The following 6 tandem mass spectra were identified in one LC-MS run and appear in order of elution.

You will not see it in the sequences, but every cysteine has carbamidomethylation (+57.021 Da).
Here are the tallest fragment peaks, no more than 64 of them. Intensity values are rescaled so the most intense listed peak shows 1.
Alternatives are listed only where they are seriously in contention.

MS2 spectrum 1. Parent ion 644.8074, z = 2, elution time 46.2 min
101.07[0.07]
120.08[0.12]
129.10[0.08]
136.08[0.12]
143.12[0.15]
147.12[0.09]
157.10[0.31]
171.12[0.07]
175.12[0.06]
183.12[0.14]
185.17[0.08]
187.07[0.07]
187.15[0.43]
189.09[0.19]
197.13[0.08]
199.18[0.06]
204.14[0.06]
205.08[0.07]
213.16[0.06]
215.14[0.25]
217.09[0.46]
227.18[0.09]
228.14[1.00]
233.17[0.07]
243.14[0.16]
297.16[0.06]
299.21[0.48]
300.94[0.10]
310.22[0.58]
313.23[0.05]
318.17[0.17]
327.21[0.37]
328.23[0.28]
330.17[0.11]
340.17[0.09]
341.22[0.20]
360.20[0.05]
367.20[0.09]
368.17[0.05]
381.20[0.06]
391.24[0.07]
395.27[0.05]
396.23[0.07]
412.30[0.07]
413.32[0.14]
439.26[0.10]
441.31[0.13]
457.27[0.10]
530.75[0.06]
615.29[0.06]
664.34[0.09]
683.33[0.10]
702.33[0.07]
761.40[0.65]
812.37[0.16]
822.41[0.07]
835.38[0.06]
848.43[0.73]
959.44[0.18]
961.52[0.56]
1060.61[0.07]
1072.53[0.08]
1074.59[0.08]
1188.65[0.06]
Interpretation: SELFEANMYGK (prob. 0.99)
Matched intensity: 17%
Neutral mass: 1287.600 Da
Fragment ions:
101.07[0.07] = none
120.08[0.12] = immonium F
129.10[0.08] = y1-H2O
136.08[0.12] = immonium Y
143.12[0.15] = none
147.12[0.09] = y1
157.10[0.31] = none
171.12[0.07] = none
175.12[0.06] = none
183.12[0.14] = none
185.17[0.08] = none
187.07[0.07] = none
187.15[0.43] = none
189.09[0.19] = a2
197.13[0.08] = none
199.18[0.06] = none
204.14[0.06] = y2
205.08[0.07] = none
213.16[0.06] = none
215.14[0.25] = none
217.09[0.46] = b2
227.18[0.09] = none
228.14[1.00] = none
233.17[0.07] = none
243.14[0.16] = none
297.16[0.06] = none
299.21[0.48] = none
300.94[0.10] = none
310.22[0.58] = none
313.23[0.05] = none
318.17[0.17] = none
327.21[0.37] = none
328.23[0.28] = none
330.17[0.11] = b3
340.17[0.09] = none
341.22[0.20] = none
360.20[0.05] = none
367.20[0.09] = y3
368.17[0.05] = none
381.20[0.06] = none
391.24[0.07] = none
395.27[0.05] = none
396.23[0.07] = none
412.30[0.07] = none
413.32[0.14] = none
439.26[0.10] = none
441.31[0.13] = none
457.27[0.10] = none
530.75[0.06] = none
615.29[0.06] = none
664.34[0.09] = none
683.33[0.10] = y6
702.33[0.07] = none
761.40[0.65] = none
812.37[0.16] = y7
822.41[0.07] = none
835.38[0.06] = none
848.43[0.73] = none
959.44[0.18] = y8
961.52[0.56] = none
1060.61[0.07] = none
1072.53[0.08] = y9
1074.59[0.08] = none
1188.65[0.06] = none
Looks chimeric with: VGAVISPGSEMLK [z=2] - b2 157.10, b3 228.14, b4 327.21, y3 391.24, y6 664.34, y7 761.40, y8 848.43, y9 961.52, y12 1188.65

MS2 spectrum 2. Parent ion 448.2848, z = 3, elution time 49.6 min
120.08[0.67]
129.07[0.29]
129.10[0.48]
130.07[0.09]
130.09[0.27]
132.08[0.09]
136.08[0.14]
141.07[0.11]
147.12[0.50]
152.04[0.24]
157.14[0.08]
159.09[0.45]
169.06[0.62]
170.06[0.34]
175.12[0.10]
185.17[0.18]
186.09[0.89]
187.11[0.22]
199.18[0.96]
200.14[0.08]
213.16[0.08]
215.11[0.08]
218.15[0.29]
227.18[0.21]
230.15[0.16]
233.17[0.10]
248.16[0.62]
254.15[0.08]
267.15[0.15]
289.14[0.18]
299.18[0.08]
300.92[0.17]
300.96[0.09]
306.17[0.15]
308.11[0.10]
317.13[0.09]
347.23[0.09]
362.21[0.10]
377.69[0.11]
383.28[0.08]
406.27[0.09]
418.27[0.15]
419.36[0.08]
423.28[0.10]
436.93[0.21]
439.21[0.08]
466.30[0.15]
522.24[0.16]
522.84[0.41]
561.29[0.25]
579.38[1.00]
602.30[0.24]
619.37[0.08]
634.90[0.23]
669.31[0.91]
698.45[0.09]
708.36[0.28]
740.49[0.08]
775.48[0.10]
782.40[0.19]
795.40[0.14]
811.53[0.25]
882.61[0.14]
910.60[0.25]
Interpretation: GQLIRPFLAVTK (prob. 0.99)
Matched intensity: 42%
Neutral mass: 1341.833 Da
Fragment ions:
120.08[0.67] = immonium F
129.07[0.29] = none
129.10[0.48] = y1-H2O
130.07[0.09] = none
130.09[0.27] = y1-NH3
132.08[0.09] = none
136.08[0.14] = none
141.07[0.11] = none
147.12[0.50] = y1
152.04[0.24] = none
157.14[0.08] = none
159.09[0.45] = none
169.06[0.62] = b2-NH3
170.06[0.34] = none
175.12[0.10] = none
185.17[0.18] = none
186.09[0.89] = b2
187.11[0.22] = none
199.18[0.96] = none
200.14[0.08] = none
213.16[0.08] = none
215.11[0.08] = none
218.15[0.29] = none
227.18[0.21] = none
230.15[0.16] = y2-H2O
233.17[0.10] = none
248.16[0.62] = y2
254.15[0.08] = none
267.15[0.15] = none
289.14[0.18] = none
299.18[0.08] = b3
300.92[0.17] = none
300.96[0.09] = none
306.17[0.15] = none
308.11[0.10] = none
317.13[0.09] = none
347.23[0.09] = y3
362.21[0.10] = none
377.69[0.11] = none
383.28[0.08] = LIR internal
406.27[0.09] = none
418.27[0.15] = y4
419.36[0.08] = none
423.28[0.10] = none
436.93[0.21] = none
439.21[0.08] = none
466.30[0.15] = y8++
522.24[0.16] = none
522.84[0.41] = y9++
561.29[0.25] = none
579.38[1.00] = y10++
602.30[0.24] = none
619.37[0.08] = none
634.90[0.23] = y11-NH3++
669.31[0.91] = none
698.45[0.09] = none
708.36[0.28] = none
740.49[0.08] = none
775.48[0.10] = y7
782.40[0.19] = none
795.40[0.14] = none
811.53[0.25] = none
882.61[0.14] = none
910.60[0.25] = none

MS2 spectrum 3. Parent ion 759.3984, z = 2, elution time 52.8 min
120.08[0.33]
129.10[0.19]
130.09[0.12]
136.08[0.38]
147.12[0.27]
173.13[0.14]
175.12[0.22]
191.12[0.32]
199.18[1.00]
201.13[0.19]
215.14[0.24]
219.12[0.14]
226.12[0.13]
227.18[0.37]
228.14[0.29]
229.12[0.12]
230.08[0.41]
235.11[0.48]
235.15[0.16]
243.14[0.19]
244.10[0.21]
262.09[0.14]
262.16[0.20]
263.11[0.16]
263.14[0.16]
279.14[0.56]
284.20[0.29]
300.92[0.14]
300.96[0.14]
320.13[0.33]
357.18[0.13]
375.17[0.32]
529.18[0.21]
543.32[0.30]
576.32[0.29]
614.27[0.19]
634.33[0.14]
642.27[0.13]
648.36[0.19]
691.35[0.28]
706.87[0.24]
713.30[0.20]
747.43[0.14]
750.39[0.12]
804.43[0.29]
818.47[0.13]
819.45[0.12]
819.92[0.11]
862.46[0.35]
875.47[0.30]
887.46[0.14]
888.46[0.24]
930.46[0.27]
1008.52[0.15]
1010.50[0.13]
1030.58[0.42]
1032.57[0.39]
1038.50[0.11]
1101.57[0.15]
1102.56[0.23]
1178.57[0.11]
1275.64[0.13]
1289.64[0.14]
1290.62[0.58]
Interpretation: LENEGLDVCLLSR (prob. 0.99)
Matched intensity: 15%
Neutral mass: 1516.782 Da
Fragment ions:
120.08[0.33] = none
129.10[0.19] = none
130.09[0.12] = none
136.08[0.38] = none
147.12[0.27] = none
173.13[0.14] = none
175.12[0.22] = y1
191.12[0.32] = none
199.18[1.00] = none
201.13[0.19] = none
215.14[0.24] = a2
219.12[0.14] = none
226.12[0.13] = none
227.18[0.37] = none
228.14[0.29] = none
229.12[0.12] = none
230.08[0.41] = none
235.11[0.48] = none
235.15[0.16] = none
243.14[0.19] = b2
244.10[0.21] = none
262.09[0.14] = none
262.16[0.20] = y2
263.11[0.16] = none
263.14[0.16] = none
279.14[0.56] = none
284.20[0.29] = none
300.92[0.14] = none
300.96[0.14] = none
320.13[0.33] = none
357.18[0.13] = b3
375.17[0.32] = none
529.18[0.21] = none
543.32[0.30] = none
576.32[0.29] = none
614.27[0.19] = none
634.33[0.14] = none
642.27[0.13] = none
648.36[0.19] = y5
691.35[0.28] = none
706.87[0.24] = none
713.30[0.20] = none
747.43[0.14] = y6
750.39[0.12] = prec-H2O++
804.43[0.29] = none
818.47[0.13] = none
819.45[0.12] = none
819.92[0.11] = none
862.46[0.35] = y7
875.47[0.30] = none
887.46[0.14] = none
888.46[0.24] = none
930.46[0.27] = none
1008.52[0.15] = none
1010.50[0.13] = none
1030.58[0.42] = none
1032.57[0.39] = y9
1038.50[0.11] = none
1101.57[0.15] = none
1102.56[0.23] = none
1178.57[0.11] = none
1275.64[0.13] = y11
1289.64[0.14] = none
1290.62[0.58] = none

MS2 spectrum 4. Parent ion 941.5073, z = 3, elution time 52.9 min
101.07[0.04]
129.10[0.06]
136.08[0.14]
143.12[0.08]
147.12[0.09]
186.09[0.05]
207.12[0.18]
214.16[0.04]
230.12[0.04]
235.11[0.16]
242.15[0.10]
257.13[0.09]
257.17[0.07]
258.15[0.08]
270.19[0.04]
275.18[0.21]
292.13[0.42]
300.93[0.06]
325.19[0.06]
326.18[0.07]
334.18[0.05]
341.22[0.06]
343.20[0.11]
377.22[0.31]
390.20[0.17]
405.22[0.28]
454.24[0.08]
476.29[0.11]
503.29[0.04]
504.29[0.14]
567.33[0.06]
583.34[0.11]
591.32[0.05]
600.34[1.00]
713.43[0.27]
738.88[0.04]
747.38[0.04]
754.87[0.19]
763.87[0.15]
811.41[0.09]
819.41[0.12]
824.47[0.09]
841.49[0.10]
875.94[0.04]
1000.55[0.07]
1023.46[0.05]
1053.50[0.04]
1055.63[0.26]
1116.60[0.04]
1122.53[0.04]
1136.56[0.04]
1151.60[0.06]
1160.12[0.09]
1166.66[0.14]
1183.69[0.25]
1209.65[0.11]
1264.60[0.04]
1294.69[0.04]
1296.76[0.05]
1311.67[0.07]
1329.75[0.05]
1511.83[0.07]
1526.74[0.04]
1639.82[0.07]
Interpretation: AYGIVSGYNKEENTIQLTQLPIDQK (prob. 0.99)
Matched intensity: 85%
Neutral mass: 2821.500 Da
Fragment ions:
101.07[0.04] = immonium Q
129.10[0.06] = y1-H2O
136.08[0.14] = immonium Y
143.12[0.08] = none
147.12[0.09] = y1
186.09[0.05] = none
207.12[0.18] = a2
214.16[0.04] = IQ-CO internal
230.12[0.04] = TQ internal
235.11[0.16] = b2
242.15[0.10] = IQ internal
257.13[0.09] = none
257.17[0.07] = y2-H2O
258.15[0.08] = y2-NH3
270.19[0.04] = GIV internal
275.18[0.21] = y2
292.13[0.42] = b3
300.93[0.06] = none
325.19[0.06] = TIQ-H2O internal
326.18[0.07] = PID internal
334.18[0.05] = YGI internal
341.22[0.06] = none
343.20[0.11] = TIQ internal
377.22[0.31] = a4
390.20[0.17] = y3
405.22[0.28] = b4
454.24[0.08] = PIDQ internal
476.29[0.11] = a5
503.29[0.04] = y4
504.29[0.14] = b5
567.33[0.06] = none
583.34[0.11] = y10-H2O++
591.32[0.05] = b6
600.34[1.00] = y5
713.43[0.27] = y6
738.88[0.04] = none
747.38[0.04] = none
754.87[0.19] = b14-H2O++
763.87[0.15] = b14++
811.41[0.09] = b8
819.41[0.12] = none
824.47[0.09] = y7-NH3
841.49[0.10] = y7
875.94[0.04] = none
1000.55[0.07] = none
1023.46[0.05] = none
1053.50[0.04] = none
1055.63[0.26] = y9
1116.60[0.04] = y19++
1122.53[0.04] = none
1136.56[0.04] = none
1151.60[0.06] = b21-H2O++
1160.12[0.09] = y20++
1166.66[0.14] = y10-NH3
1183.69[0.25] = y10
1209.65[0.11] = y21++
1264.60[0.04] = none
1294.69[0.04] = y23++
1296.76[0.05] = y11
1311.67[0.07] = none
1329.75[0.05] = none
1511.83[0.07] = none
1526.74[0.04] = b14
1639.82[0.07] = b15

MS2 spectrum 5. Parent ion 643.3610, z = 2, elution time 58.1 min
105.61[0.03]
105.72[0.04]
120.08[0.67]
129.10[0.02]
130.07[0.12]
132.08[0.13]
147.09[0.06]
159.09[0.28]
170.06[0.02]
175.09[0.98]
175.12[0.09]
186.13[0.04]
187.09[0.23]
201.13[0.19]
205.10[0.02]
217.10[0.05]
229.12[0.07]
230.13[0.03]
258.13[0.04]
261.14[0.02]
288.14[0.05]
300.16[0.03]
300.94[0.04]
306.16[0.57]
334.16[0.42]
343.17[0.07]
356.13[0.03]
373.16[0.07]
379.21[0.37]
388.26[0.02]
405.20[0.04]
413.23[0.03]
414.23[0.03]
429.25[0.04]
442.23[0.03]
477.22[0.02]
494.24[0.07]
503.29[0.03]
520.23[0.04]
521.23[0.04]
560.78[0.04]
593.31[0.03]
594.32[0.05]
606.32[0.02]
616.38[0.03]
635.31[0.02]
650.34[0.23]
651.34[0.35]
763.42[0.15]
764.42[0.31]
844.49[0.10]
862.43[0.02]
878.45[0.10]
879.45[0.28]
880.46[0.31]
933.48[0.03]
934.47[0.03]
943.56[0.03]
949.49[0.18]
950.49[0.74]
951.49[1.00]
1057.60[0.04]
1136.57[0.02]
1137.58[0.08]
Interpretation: DINVDIIDLAGK (prob. 0.90)
Matched intensity: 11%
Neutral mass: 1284.707 Da
Fragment ions:
105.61[0.03] = none
105.72[0.04] = none
120.08[0.67] = none
129.10[0.02] = y1-H2O
130.07[0.12] = none
132.08[0.13] = none
147.09[0.06] = none
159.09[0.28] = none
170.06[0.02] = none
175.09[0.98] = none
175.12[0.09] = none
186.13[0.04] = y2-H2O
187.09[0.23] = none
201.13[0.19] = a2
205.10[0.02] = none
217.10[0.05] = none
229.12[0.07] = b2
230.13[0.03] = none
258.13[0.04] = none
261.14[0.02] = none
288.14[0.05] = none
300.16[0.03] = none
300.94[0.04] = none
306.16[0.57] = none
334.16[0.42] = none
343.17[0.07] = b3
356.13[0.03] = none
373.16[0.07] = none
379.21[0.37] = none
388.26[0.02] = y4
405.20[0.04] = none
413.23[0.03] = none
414.23[0.03] = y8-NH3++
429.25[0.04] = none
442.23[0.03] = b4
477.22[0.02] = none
494.24[0.07] = none
503.29[0.03] = y5
520.23[0.04] = none
521.23[0.04] = none
560.78[0.04] = none
593.31[0.03] = none
594.32[0.05] = none
606.32[0.02] = none
616.38[0.03] = y6
635.31[0.02] = none
650.34[0.23] = none
651.34[0.35] = none
763.42[0.15] = none
764.42[0.31] = none
844.49[0.10] = y8
862.43[0.02] = none
878.45[0.10] = none
879.45[0.28] = none
880.46[0.31] = b8-H2O
933.48[0.03] = none
934.47[0.03] = none
943.56[0.03] = y9
949.49[0.18] = none
950.49[0.74] = none
951.49[1.00] = none
1057.60[0.04] = y10
1136.57[0.02] = none
1137.58[0.08] = none
Looks chimeric with: FWADLGVDGFR [z=2] - y1 175.12, b2 334.16, y3 379.21, b3 405.20, y4 494.24, b4 520.23, y5 593.31, y6 650.34, y7 763.42, y8 878.45, y9 949.49

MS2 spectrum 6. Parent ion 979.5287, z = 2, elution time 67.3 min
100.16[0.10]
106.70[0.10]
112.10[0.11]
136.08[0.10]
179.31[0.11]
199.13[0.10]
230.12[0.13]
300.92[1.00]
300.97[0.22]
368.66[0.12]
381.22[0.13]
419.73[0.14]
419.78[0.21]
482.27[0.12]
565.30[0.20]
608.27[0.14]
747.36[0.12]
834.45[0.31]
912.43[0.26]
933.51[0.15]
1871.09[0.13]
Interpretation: [Gln->pyro-Glu]-QGVITTEEALVLLENM[Oxidation]AK (prob. 0.90)
Matched intensity: 33%
Neutral mass: 1957.043 Da
Fragment ions:
100.16[0.10] = none
106.70[0.10] = none
112.10[0.11] = none
136.08[0.10] = none
179.31[0.11] = none
199.13[0.10] = none
230.12[0.13] = none
300.92[1.00] = none
300.97[0.22] = none
368.66[0.12] = none
381.22[0.13] = b4
419.73[0.14] = none
419.78[0.21] = none
482.27[0.12] = b5
565.30[0.20] = b6-H2O
608.27[0.14] = y5
747.36[0.12] = none
834.45[0.31] = y7
912.43[0.26] = b9
933.51[0.15] = y8
1871.09[0.13] = none

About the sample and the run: Recorded for this sample: material: bacterial cells; medium: meat simulation medium; time: exponential growth phase. Peptides were generated by digestion with trypsin. These are HCD spectra acquired on Q Exactive HF-X.